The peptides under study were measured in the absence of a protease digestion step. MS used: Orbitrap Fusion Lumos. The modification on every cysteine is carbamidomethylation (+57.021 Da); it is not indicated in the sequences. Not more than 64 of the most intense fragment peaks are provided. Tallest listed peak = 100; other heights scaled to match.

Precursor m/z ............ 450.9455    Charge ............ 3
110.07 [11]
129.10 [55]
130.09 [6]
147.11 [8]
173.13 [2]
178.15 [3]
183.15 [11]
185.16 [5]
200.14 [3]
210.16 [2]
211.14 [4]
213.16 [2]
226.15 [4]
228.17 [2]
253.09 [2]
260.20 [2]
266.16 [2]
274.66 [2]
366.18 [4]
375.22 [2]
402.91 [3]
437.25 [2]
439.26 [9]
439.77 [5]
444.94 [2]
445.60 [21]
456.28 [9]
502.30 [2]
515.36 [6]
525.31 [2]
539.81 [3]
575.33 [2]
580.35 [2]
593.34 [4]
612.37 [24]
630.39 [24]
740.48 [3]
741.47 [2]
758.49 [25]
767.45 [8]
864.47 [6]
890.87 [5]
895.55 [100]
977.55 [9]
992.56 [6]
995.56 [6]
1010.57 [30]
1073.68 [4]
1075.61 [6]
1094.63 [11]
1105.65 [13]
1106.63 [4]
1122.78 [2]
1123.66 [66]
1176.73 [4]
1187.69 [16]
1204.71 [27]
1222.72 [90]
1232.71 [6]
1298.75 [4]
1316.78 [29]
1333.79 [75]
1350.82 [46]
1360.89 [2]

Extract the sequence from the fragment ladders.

Taking the precursor at m/z 450.9455 with its charge of 3+, we get a neutral mass of 1349.815 Da.

y series, C-terminal end first, starting from the mass of water plus a proton (19.018):
y1 147.11: +128.09 = K
y2 260.20: +113.09 = L/I
y4 515.36: +255.16 = perhaps R + V (order unknown)
y5 630.39: +115.03 = D
y6 758.49: +128.10 = K
y7 895.55: +137.06 = H
y8 1010.57: +115.02 = D
y9 1123.66: +113.09 = L/I
y10 1222.72: +99.06 = V
Interval from the last y ion to the full peptide (MH+): 128.10 = K

b series, N-terminal residue first, counted from a proton (1.007):
b2 228.17: +227.16 = perhaps K + V (order unknown)
b4 456.28: +228.11 = perhaps D + L/I, or E + V, or M + P (order unknown)
b5 593.34: +137.06 = H
b(n) 992.56: +399.22 = unidentified residues
b(n) 1204.71: +212.15 = perhaps L/I + V (order unknown)
MH+ minus water minus the last b ion: 128.10 = K

Joining the ladders at b 992.56 and y 515.36: 156.09 = R
Joining the ladders at b 992.56 and y 260.20: 99.07 = V

With a calculated mass of 1349.814 Da, KVLDHKDRVLK is the matched peptide. Telling L from I takes more than these masses.

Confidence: confident, 99%
Peak annotations:
H immonium 110.07
y1-H2O 129.10
y1-NH3 130.09
y1 147.11
int(VL-CO) 185.16
b2-H2O 210.16
b2-NH3 211.14
int(VL) 213.16
b2 228.17
int(DH) 253.09
y2 260.20
int(HK) 266.16
int(LDH) 366.18
y9^3 375.22
b4-NH3 439.26
precursor-H2O^3 444.94
b4 456.28
y4 515.36
b5-H2O 575.33
b5 593.34
y5 630.39
y6-H2O 740.48
y6 758.49
y7 895.55
b8 992.56
y8 1010.57
y9-H2O 1105.65
y9-NH3 1106.63
y9 1123.66
a10 1176.73
b10-NH3 1187.69
b10 1204.71
y10 1222.72
precursor 1350.82